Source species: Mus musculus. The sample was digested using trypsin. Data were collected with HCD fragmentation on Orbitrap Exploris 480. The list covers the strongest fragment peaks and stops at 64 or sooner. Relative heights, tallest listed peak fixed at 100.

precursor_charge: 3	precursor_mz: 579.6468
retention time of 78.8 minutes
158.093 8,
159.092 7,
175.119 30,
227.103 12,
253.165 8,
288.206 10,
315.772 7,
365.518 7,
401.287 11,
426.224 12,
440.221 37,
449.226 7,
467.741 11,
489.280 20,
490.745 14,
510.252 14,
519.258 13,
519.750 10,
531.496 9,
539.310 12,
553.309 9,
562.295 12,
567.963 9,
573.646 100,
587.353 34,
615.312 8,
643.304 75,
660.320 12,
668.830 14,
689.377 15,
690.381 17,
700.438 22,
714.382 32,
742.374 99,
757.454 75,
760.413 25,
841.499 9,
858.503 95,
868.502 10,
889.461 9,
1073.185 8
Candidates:
1) LRDEEVHTGLGELLR 99%
Chemical formula: C74H125N23O25
Theoretical neutral mass: 1735.9217 Da
Mass error: -1.8 ppm
Matched intensity: 78%
Bond coverage: 9 of 14
From protein: Serpin H1 (Serpinh1, P19324)
Residues: 101-115
Protein's organism: Mus musculus
Observed mass: 1735.919 Da
What each peak is: 175.119 (y1), 288.206 (y2), 401.287 (y3), 587.353 (y5), 700.438 (y6), 757.454 (y7), 858.503 (y8), 643.304 (b5), 742.374 (b6), 440.221 (b7++), 490.745 (b8++), 519.258 (b9++), 668.830 (b12++), 158.093 (y1-NH3), 489.280 (y9-H2O++), 539.310 (y10-NH3++), 253.165 (b2-NH3), 510.252 (b9-H2O++), 660.320 (b12-NH3++), 615.312 (a5), 714.382 (a6), 573.646 (parent-H2O+++)